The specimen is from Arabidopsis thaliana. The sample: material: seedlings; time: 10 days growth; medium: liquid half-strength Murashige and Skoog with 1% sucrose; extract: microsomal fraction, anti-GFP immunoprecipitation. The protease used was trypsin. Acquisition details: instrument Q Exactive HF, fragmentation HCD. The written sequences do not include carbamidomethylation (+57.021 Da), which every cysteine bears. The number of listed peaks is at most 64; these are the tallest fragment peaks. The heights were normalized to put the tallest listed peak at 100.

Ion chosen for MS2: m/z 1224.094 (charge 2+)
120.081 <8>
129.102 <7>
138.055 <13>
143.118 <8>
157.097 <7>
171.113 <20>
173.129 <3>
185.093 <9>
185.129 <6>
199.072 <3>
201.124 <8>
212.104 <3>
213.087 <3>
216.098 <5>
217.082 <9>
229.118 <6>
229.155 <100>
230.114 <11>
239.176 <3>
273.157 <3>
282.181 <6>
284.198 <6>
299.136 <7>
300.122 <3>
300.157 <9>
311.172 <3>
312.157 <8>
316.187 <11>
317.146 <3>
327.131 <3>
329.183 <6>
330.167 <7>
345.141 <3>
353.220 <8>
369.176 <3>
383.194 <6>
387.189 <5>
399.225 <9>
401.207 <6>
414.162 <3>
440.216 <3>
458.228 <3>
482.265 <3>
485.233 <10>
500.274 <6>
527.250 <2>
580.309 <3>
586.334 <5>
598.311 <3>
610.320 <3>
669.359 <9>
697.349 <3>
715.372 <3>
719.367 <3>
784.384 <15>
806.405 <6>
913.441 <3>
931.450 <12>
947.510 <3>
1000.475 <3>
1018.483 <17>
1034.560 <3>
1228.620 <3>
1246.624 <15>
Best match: VALDTQSLEEDPDSGKLADFSPL (0.90)
Theoretical neutral mass: 2446.1751 Da
Explained intensity: 70%
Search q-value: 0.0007
Peptide ends: one end was not made by the enzyme
Peaks accounted for: 120.081 is immonium F; 143.118 is a2; 157.097 is internal SP-CO; 171.113 is b2; 173.129 is internal SL-CO; 185.093 is internal SP; 185.129 is internal AL; 199.072 is internal DT-H2O; 201.124 is internal SL; 212.104 is internal TQ-H2O; 213.087 is internal DP; 216.098 is internal QS; 217.082 is internal DT; 229.118 is internal LD; 229.155 is y2; 230.114 is internal TQ; 273.157 is internal SGK; 284.198 is b3; 299.136 is internal TQS-H2O; 300.122 is internal PDS; 300.157 is internal ALD; 311.172 is internal QSL-H2O; 312.157 is internal LDT-H2O; 316.187 is y3; 317.146 is internal TQS; 327.131 is internal DTQ-H2O; 329.183 is internal QSL; 330.167 is internal LDT; 345.141 is internal DTQ; 399.225 is b4; 401.207 is internal ALDT; 458.228 is internal LDTQ; 482.265 is b5-H2O; 500.274 is b5; 610.320 is b6-H2O; 697.349 is b7-H2O; 715.372 is b7; 947.510 is y9; 1034.560 is y10; 1228.620 is y12-H2O; 1246.624 is y12